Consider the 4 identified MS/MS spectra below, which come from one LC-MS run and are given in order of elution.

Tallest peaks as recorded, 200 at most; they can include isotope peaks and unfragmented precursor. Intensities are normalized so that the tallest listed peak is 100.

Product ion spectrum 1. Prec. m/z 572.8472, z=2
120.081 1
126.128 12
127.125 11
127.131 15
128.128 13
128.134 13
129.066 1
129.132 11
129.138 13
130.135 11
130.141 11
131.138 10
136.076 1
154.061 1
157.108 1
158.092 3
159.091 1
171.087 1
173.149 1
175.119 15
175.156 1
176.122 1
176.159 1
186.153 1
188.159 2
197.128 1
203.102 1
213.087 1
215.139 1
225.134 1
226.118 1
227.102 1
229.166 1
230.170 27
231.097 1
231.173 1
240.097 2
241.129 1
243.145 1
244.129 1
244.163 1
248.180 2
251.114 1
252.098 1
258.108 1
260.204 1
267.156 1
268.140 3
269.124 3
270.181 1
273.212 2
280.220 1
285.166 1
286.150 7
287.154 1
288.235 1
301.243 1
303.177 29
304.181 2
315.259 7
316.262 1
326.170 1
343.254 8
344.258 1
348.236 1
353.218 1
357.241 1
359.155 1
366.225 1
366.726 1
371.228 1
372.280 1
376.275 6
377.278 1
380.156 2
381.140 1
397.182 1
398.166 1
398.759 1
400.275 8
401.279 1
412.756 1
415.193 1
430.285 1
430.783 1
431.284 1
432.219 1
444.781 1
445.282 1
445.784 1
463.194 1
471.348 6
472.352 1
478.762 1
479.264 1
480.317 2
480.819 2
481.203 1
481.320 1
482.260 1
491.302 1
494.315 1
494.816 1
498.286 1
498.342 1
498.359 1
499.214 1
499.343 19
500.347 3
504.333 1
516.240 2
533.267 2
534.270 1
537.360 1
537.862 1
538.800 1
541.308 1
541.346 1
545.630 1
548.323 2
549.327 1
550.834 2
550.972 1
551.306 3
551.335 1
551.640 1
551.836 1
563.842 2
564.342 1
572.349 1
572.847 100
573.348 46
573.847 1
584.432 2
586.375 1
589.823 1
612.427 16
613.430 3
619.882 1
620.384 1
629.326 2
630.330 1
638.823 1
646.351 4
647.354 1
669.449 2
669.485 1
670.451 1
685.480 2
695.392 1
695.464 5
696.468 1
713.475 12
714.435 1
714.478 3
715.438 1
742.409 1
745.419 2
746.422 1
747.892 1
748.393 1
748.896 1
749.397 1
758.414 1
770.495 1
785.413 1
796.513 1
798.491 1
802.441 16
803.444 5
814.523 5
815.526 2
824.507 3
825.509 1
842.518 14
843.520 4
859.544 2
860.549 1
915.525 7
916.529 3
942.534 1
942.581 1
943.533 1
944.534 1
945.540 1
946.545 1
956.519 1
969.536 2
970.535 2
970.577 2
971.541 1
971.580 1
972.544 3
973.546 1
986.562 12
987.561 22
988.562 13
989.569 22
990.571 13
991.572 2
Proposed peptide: (tmt)-LGVLTEQR
How sure: near certain, 99%
Competing matches: none
Mass error: -1.4 ppm
Share of listed intensity explained: 72%
Order not fixed by the main ion series: none
Fragment ions:
mz,ion
175.12,y1
303.18,y2
432.22,y3
533.27,y4
646.35,y5
745.42,y6
802.44,y7
343.25,b1
400.28,b2
499.34,b3
612.43,b4
713.48,b5
842.52,b6
970.58,b7
157.11,y1-H2O
158.09,y1-NH3
285.17,y2-H2O
286.15,y2-NH3
415.19,y3-NH3
516.24,y4-NH3
629.33,y5-NH3
785.41,y7-NH3
695.46,b5-H2O
824.51,b6-H2O
315.26,a1
372.28,a2
471.35,a3
584.43,a4
685.48,a5
814.52,a6
942.58,a7
563.84,precursor-H2O^2
572.85,precursor^2
197.13,internal-LT-H2O
203.10,internal-TE-CO
213.09,internal-TE-H2O
215.14,internal-LT
231.10,internal-TE
240.10,internal-EQ-H2O
258.11,internal-EQ
270.18,internal-GVL
359.16,internal-TEQ
371.23,internal-GVLT
230.17,cleaved tag
126.13,reporter
127.13,reporter
127.13,reporter
128.13,reporter
128.13,reporter
129.13,reporter
129.14,reporter
130.14,reporter
130.14,reporter
131.14,reporter
176.12,y1 iso1
231.17,cleaved tag iso1
287.15,y2-NH3 iso1
304.18,y2 iso1
316.26,a1 iso1
344.26,b1 iso1
401.28,b2 iso1
472.35,a3 iso1
500.35,b3 iso1
534.27,y4 iso1
564.34,precursor-H2O^2 iso1
573.35,precursor^2 iso1
573.85,precursor^2 iso2
613.43,b4 iso1
630.33,y5-NH3 iso1
647.35,y5 iso1
696.47,b5-H2O iso1
714.48,b5 iso1
746.42,y6 iso1
803.44,y7 iso1
815.53,a6 iso1
825.51,b6-H2O iso1
843.52,b6 iso1
971.58,b7 iso1

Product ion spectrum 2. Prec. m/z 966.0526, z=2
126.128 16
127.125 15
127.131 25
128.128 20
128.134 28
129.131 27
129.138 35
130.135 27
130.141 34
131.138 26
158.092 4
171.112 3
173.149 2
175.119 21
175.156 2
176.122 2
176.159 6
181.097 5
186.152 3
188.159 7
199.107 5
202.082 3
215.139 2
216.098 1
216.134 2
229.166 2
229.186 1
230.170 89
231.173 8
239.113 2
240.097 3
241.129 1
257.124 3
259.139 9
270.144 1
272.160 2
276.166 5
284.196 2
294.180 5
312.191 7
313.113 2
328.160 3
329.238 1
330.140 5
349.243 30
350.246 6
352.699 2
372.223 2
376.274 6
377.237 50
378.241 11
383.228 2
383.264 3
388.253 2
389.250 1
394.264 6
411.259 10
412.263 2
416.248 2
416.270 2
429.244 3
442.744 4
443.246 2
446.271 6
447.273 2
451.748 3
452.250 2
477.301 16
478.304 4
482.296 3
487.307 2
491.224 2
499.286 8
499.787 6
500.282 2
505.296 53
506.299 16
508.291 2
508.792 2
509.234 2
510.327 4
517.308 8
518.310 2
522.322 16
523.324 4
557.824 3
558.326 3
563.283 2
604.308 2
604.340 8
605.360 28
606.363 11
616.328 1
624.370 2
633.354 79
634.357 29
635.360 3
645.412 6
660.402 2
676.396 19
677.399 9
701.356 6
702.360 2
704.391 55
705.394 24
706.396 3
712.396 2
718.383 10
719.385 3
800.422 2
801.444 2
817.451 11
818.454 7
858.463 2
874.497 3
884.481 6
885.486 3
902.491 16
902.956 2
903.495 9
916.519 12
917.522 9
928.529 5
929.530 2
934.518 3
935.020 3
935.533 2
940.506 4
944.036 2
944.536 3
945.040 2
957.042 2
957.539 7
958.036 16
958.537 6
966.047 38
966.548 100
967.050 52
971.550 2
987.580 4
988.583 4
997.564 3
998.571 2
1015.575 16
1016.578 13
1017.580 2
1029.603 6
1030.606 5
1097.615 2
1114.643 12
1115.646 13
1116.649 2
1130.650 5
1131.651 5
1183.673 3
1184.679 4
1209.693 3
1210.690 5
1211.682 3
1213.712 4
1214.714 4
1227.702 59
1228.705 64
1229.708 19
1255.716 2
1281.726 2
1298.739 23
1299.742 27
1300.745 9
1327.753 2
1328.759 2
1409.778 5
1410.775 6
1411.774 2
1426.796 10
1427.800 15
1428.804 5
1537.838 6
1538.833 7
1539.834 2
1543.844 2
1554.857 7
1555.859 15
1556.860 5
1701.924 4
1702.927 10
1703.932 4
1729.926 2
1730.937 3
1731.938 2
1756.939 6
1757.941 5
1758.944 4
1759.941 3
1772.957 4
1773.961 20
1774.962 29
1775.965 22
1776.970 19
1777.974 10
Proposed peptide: (tmt)-FQQAPTIVVNSAGITR
How sure: near certain, 99%
Competing matches: none
Mass error: +3.5 ppm
Share of listed intensity explained: 75%
Order not fixed by the main ion series: none
Fragment ions:
mz,ion
175.12,y1
276.17,y2
389.25,y3
446.27,y4
517.31,y5
604.34,y6
718.38,y7
817.45,y8
916.52,y9
1029.60,y10
1130.65,y11
1227.70,y12
1298.74,y13
1426.80,y14
1554.86,y15
377.24,b1
505.30,b2
633.35,b3
704.39,b4
801.44,b5
902.49,b6
1015.58,b7
1114.64,b8
1213.71,b9
1327.75,b10
158.09,y1-NH3
259.14,y2-NH3
372.22,y3-NH3
429.24,y4-NH3
500.28,y5-NH3
701.36,y7-NH3
800.42,y8-NH3
1209.69,y12-H2O
1409.78,y14-NH3
1537.84,y15-NH3
616.33,b3-NH3
884.48,b6-H2O
997.56,b7-H2O
1097.62,b8-NH3
349.24,a1
477.30,a2
605.36,a3
676.40,a4
874.50,a6
987.58,a7
957.04,precursor-H2O^2
957.54,precursor-NH3^2
966.05,precursor^2
171.11,internal-GI
181.10,internal-PT-H2O
199.11,internal-PT
202.08,internal-NS
215.14,internal-TI
216.10,internal-SAG
257.12,internal-QQ
270.14,internal-APT
272.16,internal-GIT
294.18,internal-PTI-H2O
312.19,internal-PTI
328.16,internal-QQA
330.14,internal-NSAG
383.23,internal-APTI
411.26,internal-PTIV
510.33,internal-PTIVV
624.37,internal-PTIVVN
230.17,cleaved tag
126.13,reporter
127.13,reporter
127.13,reporter
128.13,reporter
128.13,reporter
129.13,reporter
129.14,reporter
130.14,reporter
130.14,reporter
131.14,reporter
176.12,y1 iso1
231.17,cleaved tag iso1
350.25,a1 iso1
378.24,b1 iso1
412.26,internal-PTIV iso1
447.27,y4 iso1
478.30,a2 iso1
506.30,b2 iso1
518.31,y5 iso1
606.36,a3 iso1
634.36,b3 iso1
635.36,b3 iso2
677.40,a4 iso1
702.36,y7-NH3 iso1
705.39,b4 iso1
706.40,b4 iso2
719.39,y7 iso1
818.45,y8 iso1
885.49,b6-H2O iso1
903.50,b6 iso1
917.52,y9 iso1
958.04,precursor-NH3^2 iso1
958.54,precursor-NH3^2 iso2
988.58,a7 iso1
998.57,b7-H2O iso1
1016.58,b7 iso1
1017.58,b7 iso2
1030.61,y10 iso1
1115.65,b8 iso1
1116.65,b8 iso2
1131.65,y11 iso1
1214.71,b9 iso1
1228.71,y12 iso1
1229.71,y12 iso2
1299.74,y13 iso1
1300.75,y13 iso2
1328.76,b10 iso1
1410.78,y14-NH3 iso1
1411.77,y14-NH3 iso2
1427.80,y14 iso1
1428.80,y14 iso2
1538.83,y15-NH3 iso1
1539.83,y15-NH3 iso2

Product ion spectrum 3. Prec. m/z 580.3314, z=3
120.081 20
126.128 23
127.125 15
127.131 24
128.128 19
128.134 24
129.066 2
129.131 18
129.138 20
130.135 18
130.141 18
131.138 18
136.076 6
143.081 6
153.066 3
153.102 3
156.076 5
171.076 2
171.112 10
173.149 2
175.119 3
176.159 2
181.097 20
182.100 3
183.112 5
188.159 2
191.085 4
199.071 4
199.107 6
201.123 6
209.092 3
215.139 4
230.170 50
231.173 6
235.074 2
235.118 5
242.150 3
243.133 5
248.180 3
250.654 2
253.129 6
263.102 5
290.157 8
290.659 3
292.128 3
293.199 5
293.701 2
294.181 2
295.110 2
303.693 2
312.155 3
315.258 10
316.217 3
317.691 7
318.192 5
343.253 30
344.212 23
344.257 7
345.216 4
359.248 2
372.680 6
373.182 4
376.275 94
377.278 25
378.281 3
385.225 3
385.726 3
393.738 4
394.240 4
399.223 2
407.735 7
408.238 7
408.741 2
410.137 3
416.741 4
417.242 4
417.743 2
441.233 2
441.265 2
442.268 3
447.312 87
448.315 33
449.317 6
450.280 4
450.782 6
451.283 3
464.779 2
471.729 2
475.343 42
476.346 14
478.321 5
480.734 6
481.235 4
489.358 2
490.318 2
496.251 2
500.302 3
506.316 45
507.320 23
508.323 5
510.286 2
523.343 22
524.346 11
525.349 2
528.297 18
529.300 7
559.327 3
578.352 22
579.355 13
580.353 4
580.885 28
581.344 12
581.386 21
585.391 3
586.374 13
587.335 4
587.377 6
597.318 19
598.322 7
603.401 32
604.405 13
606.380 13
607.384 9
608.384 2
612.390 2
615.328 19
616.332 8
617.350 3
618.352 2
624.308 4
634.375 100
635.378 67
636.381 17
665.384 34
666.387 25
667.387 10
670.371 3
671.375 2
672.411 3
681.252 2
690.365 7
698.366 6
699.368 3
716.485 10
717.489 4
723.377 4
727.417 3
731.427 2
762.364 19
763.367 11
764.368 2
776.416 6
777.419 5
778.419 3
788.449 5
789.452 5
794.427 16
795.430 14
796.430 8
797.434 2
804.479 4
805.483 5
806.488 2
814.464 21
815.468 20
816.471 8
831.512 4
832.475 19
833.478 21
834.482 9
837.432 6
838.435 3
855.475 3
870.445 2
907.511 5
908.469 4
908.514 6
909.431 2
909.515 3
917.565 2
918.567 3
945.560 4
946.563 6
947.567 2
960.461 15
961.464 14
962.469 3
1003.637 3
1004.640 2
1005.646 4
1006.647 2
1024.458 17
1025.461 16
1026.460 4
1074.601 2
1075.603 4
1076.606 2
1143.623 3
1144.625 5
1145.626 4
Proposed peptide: (tmt)-LYQPTLESMAK(tmt)
How sure: near certain, 99%
Competing matches: none
Mass error: -1.0 ppm
Share of listed intensity explained: 58%
Order not fixed by the main ion series: none
Fragment ions:
mz,ion
376.28,y1
447.31,y2
578.35,y3
665.38,y4
794.43,y5
907.51,y6
343.25,b1
506.32,b2
634.38,b3
731.43,b4
832.48,b5
945.56,b6
1074.60,b7
359.25,y1-NH3
776.42,y5-H2O
814.46,b5-H2O
1143.62,b8-H2O
315.26,a1
478.32,a2
606.38,a3
804.48,a5
917.57,a6
171.11,internal-PT-CO
181.10,internal-PT-H2O
199.11,internal-PT
215.14,internal-TL
243.13,internal-LE
292.13,internal-YQ
441.23,internal-PTLE
136.08,Y immonium
230.17,cleaved tag
126.13,reporter
127.13,reporter
127.13,reporter
128.13,reporter
128.13,reporter
129.13,reporter
129.14,reporter
130.14,reporter
130.14,reporter
131.14,reporter
182.10,internal-PT-H2O iso1
231.17,cleaved tag iso1
344.26,b1 iso1
377.28,y1 iso1
378.28,y1 iso2
448.32,y2 iso1
449.32,y2 iso2
507.32,b2 iso1
508.32,b2 iso2
579.36,y3 iso1
580.35,y3 iso2
607.38,a3 iso1
608.38,a3 iso2
635.38,b3 iso1
636.38,b3 iso2
666.39,y4 iso1
667.39,y4 iso2
777.42,y5-H2O iso1
778.42,y5-H2O iso2
795.43,y5 iso1
796.43,y5 iso2
797.43,y5 iso3
815.47,b5-H2O iso1
816.47,b5-H2O iso2

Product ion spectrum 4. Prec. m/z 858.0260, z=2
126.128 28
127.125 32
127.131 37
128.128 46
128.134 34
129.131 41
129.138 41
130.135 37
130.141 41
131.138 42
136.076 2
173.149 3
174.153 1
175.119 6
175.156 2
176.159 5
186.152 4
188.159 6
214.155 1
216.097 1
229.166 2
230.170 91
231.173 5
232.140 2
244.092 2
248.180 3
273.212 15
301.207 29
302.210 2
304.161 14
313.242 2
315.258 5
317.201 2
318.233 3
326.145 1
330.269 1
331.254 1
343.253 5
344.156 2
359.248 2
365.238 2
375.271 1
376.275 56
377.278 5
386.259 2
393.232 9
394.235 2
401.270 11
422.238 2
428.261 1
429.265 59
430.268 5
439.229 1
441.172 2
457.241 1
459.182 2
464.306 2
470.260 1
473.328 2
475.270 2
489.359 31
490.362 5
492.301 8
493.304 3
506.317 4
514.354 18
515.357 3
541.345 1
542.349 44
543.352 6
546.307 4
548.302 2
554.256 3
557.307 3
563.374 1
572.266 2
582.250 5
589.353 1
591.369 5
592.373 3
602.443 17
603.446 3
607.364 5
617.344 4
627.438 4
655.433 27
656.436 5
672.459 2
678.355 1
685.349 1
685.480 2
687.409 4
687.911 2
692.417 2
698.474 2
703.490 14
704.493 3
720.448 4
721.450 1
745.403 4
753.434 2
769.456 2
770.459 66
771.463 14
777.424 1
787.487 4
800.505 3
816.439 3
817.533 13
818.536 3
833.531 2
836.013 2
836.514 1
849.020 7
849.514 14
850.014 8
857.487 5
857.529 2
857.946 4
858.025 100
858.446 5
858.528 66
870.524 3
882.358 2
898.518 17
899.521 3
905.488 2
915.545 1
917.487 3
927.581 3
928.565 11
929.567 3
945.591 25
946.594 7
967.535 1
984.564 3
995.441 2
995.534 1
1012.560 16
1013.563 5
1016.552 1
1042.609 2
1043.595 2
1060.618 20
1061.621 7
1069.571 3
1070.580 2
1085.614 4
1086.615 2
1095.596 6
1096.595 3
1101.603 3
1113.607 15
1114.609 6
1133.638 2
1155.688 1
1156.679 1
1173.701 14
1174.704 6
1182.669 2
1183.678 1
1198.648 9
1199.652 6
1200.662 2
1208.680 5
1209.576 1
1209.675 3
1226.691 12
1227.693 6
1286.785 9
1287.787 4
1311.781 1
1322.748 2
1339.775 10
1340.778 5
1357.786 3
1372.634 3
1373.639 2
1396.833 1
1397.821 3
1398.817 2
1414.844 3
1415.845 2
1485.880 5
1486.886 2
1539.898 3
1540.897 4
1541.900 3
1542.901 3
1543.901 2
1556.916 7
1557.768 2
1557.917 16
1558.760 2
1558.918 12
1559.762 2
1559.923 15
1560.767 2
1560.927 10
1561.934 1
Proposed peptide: (tmt)-AQLLDQNTLLK(tmt)
How sure: near certain, 99%
Competing matches: none
Mass error: -1.2 ppm
Share of listed intensity explained: 80%
Order not fixed by the main ion series: none
Fragment ions:
mz,ion
376.28,y1
489.36,y2
602.44,y3
703.49,y4
817.53,y5
945.59,y6
1060.62,y7
1173.70,y8
1286.79,y9
1414.84,y10
301.21,b1
429.27,b2
542.35,b3
655.43,b4
770.46,b5
898.52,b6
1012.56,b7
1113.61,b8
1226.69,b9
1339.78,b10
359.25,y1-NH3
685.48,y4-H2O
800.51,y5-NH3
927.58,y6-H2O
928.57,y6-NH3
1042.61,y7-H2O
1043.60,y7-NH3
1155.69,y8-H2O
1156.68,y8-NH3
1396.83,y10-H2O
1397.82,y10-NH3
753.43,b5-NH3
995.53,b7-NH3
1095.60,b8-H2O
1208.68,b9-H2O
1322.75,b10-NH3
273.21,a1
401.27,a2
514.35,a3
627.44,a4
870.52,a6
984.56,a7
1085.61,a8
1311.78,a10
849.02,precursor-H2O^2
849.51,precursor-NH3^2
858.03,precursor^2
216.10,internal-NT
244.09,internal-DQ
326.15,internal-QNT-H2O
344.16,internal-QNT
457.24,internal-QNTL
459.18,internal-DQNT
470.26,internal-QLLD
230.17,cleaved tag
126.13,reporter
127.13,reporter
127.13,reporter
128.13,reporter
128.13,reporter
129.13,reporter
129.14,reporter
130.14,reporter
130.14,reporter
131.14,reporter
231.17,cleaved tag iso1
302.21,b1 iso1
377.28,y1 iso1
430.27,b2 iso1
490.36,y2 iso1
515.36,a3 iso1
543.35,b3 iso1
603.45,y3 iso1
656.44,b4 iso1
704.49,y4 iso1
771.46,b5 iso1
818.54,y5 iso1
850.01,precursor-NH3^2 iso1
858.53,precursor^2 iso1
899.52,b6 iso1
929.57,y6-NH3 iso1
946.59,y6 iso1
1013.56,b7 iso1
1061.62,y7 iso1
1086.62,a8 iso1
1096.60,b8-H2O iso1
1114.61,b8 iso1
1174.70,y8 iso1
1209.68,b9-H2O iso1
1227.69,b9 iso1
1287.79,y9 iso1
1340.78,b10 iso1
1398.82,y10-NH3 iso1
1415.85,y10 iso1
Likely also present: (tmt)-IYTILGQDYDER (2+, m/z 857.94): y1 175.12, y2 304.16, b2 506.32, y4 582.25, b3 607.36, b4 720.45, b5 833.53, y7 882.36, y8 995.44, b8 1133.64, y10 1209.58, y11 1372.63

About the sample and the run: organism=Drosophila melanogaster. Sample conditions: run type: fraction series; strain: w1118; material: thorax (skeletal muscle), male; mixed conditions: age 1 week and 8 weeks; fraction: 2. Protein digestion was performed with trypsin. MS/MS on Orbitrap Fusion, fragmentation by HCD.